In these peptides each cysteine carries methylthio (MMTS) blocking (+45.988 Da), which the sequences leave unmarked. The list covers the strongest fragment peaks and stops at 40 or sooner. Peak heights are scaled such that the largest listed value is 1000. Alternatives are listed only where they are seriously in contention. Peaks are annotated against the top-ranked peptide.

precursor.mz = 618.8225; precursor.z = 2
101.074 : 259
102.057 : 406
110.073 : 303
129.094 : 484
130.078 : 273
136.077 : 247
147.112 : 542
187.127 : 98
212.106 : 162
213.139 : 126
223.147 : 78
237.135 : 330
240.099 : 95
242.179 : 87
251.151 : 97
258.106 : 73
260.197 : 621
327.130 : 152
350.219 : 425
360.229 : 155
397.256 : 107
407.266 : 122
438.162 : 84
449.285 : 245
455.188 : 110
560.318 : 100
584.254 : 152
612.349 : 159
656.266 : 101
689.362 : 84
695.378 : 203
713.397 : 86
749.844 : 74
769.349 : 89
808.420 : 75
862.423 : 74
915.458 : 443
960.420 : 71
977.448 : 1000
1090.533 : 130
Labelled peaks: {"147.112": "y(1)", "260.197": "y(2)", "862.423": "b(7)", "977.448": "b(8)", "1090.533": "b(9)", "960.420": "b(8)-NH3", "136.077": "immonium Y"}
Assignment: RYWIGGEDIK, probability 90%
Formula: C57H85N15O16 | Calculated mass: 1235.6299 Da | Matched intensity: 32% | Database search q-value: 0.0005 | Observed mass: 1235.630 Da | Residues whose order the peaks leave open: R1-E7

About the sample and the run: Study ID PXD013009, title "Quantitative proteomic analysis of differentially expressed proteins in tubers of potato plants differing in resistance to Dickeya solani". This one is from Solanum tuberosum. Enzyme: trypsin. Mass spectrometer used: Q Exactive.